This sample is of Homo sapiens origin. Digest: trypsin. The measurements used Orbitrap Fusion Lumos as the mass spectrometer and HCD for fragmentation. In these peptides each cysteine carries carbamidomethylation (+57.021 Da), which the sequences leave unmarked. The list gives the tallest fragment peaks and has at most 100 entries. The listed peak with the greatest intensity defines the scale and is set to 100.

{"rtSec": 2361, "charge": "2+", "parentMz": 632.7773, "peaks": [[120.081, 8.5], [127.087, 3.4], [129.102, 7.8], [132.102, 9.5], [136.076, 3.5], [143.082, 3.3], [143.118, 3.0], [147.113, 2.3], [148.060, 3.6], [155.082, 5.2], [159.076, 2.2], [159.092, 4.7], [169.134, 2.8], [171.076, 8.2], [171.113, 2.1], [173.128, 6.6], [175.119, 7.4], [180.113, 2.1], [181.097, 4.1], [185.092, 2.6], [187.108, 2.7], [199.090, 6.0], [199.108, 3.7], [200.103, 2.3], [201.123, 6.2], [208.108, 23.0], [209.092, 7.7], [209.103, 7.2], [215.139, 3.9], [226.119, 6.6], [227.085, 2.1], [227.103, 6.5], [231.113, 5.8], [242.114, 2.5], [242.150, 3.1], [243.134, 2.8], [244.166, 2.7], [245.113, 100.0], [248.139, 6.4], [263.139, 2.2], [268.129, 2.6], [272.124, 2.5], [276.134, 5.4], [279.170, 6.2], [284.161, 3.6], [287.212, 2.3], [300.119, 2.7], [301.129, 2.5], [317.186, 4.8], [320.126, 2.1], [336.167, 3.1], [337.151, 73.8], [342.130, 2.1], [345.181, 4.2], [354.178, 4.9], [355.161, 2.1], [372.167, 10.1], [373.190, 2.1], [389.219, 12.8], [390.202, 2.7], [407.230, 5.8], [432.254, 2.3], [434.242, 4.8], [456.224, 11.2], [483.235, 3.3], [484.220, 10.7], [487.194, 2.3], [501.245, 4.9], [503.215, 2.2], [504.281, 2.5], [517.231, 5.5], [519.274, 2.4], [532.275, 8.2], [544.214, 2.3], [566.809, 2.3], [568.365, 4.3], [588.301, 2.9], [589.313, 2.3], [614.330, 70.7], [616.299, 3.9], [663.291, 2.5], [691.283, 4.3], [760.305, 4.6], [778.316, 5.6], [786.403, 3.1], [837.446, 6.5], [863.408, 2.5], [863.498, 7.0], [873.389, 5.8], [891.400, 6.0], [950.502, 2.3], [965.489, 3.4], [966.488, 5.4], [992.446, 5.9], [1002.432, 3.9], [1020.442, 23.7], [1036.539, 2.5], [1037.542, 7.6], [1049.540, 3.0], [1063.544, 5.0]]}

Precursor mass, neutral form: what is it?
1263.540 Da. Working: subtract the proton mass 1.00728 from the m/z, then multiply by 2.

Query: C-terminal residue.
E = glutamate.

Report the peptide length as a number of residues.
Number of residues: 11.

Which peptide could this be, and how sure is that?
AHYDGFSLEPE
Reliability: very strong

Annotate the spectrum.
- 245.113: y2+
- 1020.442: b9+
- 372.167: b3+
- 120.081: immonium F
- 209.103: b2+
- 227.103: y2-H2O+
- 891.400: b8+
- 992.446: a9+
- 873.389: b8-H2O+
- 778.316: b7+
- 760.305: b7-H2O+
- 691.283: b6+
- 1002.432: b9-H2O+
- 148.060: y1+
- 136.076: immonium Y
- 863.408: a8+
- 663.291: a6+
- 487.194: b4+
- 544.214: b5+
- 320.126: int DGF

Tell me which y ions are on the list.
y1 and y2.

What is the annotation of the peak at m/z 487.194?
m/z 487.194 is b4+: the first 4 residues (AHYD), charge 1+.

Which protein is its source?
Angiopoietin-related protein 6 (ANGPTL6, Q8NI99), residues 359 to 369.